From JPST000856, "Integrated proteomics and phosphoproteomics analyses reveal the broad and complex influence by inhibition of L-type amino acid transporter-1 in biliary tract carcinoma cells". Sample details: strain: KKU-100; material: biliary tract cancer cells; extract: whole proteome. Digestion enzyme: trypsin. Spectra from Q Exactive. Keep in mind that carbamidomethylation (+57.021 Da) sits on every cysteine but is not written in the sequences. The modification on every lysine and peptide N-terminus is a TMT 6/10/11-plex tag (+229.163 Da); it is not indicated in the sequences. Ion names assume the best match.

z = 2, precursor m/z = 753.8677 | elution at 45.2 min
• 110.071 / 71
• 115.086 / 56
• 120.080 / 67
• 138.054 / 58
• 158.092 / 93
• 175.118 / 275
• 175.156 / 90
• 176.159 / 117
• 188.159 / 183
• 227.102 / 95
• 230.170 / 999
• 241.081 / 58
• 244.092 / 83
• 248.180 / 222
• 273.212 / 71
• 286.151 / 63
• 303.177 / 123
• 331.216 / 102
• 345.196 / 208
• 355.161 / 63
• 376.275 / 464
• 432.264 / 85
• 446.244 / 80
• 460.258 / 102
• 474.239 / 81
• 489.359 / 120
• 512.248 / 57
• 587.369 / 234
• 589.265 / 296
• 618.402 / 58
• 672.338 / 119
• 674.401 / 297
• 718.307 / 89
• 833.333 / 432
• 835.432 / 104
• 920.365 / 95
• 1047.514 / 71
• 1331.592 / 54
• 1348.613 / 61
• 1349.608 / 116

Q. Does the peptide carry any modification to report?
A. Yes, it bears deamidation on N1.

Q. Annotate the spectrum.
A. 376.275 y1 +K; 587.369 y3 +PN; 674.401 y4 +S; 345.196 b1 +N(+0.98); 474.239 b2 +E; 589.265 b3 +D; 718.307 b4 +E; 833.333 b5 +D; 920.365 b6 +S; 446.244 a2; 230.170 intact tag

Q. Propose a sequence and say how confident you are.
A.
#1 N(+0.98)EDEDSPNK 99%

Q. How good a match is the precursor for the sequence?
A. m/z (calc) = 753.8698; error = -2.8 ppm.

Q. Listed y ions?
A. y1, y3 and y4.

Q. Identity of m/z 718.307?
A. m/z 718.307 represents b4, namely the first 4 residues (NEDE), charge 1+.